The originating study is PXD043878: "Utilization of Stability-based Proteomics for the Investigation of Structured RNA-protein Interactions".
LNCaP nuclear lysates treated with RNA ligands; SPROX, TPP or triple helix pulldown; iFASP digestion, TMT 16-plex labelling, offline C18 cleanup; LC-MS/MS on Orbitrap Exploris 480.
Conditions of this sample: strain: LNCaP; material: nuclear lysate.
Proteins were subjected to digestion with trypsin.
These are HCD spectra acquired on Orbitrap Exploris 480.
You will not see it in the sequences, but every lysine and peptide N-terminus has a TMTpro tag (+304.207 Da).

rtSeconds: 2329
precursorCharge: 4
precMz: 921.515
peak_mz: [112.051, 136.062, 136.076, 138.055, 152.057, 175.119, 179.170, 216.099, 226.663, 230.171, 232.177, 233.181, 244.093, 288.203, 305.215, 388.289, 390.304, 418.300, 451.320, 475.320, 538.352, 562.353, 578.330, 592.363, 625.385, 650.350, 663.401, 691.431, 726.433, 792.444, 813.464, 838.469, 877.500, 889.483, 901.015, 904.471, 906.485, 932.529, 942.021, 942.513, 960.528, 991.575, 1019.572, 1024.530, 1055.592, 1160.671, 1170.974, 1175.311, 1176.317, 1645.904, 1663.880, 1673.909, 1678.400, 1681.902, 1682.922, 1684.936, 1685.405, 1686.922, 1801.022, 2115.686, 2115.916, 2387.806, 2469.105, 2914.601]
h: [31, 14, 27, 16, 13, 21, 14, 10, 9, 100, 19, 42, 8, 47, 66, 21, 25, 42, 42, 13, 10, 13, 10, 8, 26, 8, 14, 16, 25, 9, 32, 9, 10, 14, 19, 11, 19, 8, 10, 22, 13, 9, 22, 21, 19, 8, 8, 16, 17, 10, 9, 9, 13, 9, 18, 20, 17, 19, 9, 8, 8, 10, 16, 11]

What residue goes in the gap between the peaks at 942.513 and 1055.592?
Here the gap is 113.079, a match for leucine or isoleucine (L/I) with its residue mass of 113.084.

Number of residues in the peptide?
A total of 23 residues.

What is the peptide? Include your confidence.
IGSTENISNTKEPSEKLESTSSK (99%)

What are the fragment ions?
305.215 is whole tag, 390.304 is a1, 418.300 is b1, 451.320 is y1, 475.320 is b2, 538.352 is y2, 562.353 is b3, 625.385 is y3, 663.401 is b4, 726.433 is y4, 792.444 is b5, 813.464 is y5, 877.500 is b11++, 901.015 is y11++, 906.485 is b6, 942.021 is b12++, 942.513 is y6, 991.575 is a7, 1019.572 is b7, 1055.592 is y7, 1801.022 is y11

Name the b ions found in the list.
b1, b2, b3, b4, b5, b6, b7, b11 and b12.

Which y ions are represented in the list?
y1, y2, y3, y4, y5, y6, y7 and y11.

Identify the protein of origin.
E3 ubiquitin-protein ligase RBBP6 (RBBP6, Q7Z6E9), residues 1219 to 1241.

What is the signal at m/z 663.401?
The ion at m/z 663.401 is b4, corresponding to the first 4 residues (IGST), charge 1+.